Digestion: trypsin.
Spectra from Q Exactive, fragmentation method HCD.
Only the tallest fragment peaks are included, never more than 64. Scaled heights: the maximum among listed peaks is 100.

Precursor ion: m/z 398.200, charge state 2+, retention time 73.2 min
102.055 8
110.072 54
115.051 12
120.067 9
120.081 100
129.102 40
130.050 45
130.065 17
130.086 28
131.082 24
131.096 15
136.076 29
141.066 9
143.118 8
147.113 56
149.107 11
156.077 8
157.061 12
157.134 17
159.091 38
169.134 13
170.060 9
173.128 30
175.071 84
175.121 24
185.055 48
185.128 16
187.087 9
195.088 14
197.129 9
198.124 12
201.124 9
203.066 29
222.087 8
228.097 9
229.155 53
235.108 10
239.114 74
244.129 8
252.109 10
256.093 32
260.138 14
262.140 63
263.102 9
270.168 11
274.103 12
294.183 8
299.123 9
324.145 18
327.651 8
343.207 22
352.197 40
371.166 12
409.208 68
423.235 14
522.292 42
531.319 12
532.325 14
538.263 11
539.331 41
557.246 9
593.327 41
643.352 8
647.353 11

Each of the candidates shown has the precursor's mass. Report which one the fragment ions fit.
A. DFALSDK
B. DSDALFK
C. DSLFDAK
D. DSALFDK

Choose D, DSALFDK.

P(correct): 0.99
Matched peaks: F immonium = 120.081, y1-H2O = 129.102, y1-NH3 = 130.086, y1 = 147.113, a2 = 175.071, b2-H2O = 185.055, b2 = 203.066, y2-H2O = 244.129, b3-H2O = 256.093, y2 = 262.140, b3 = 274.103, y3 = 409.208, y4 = 522.292, y5 = 593.327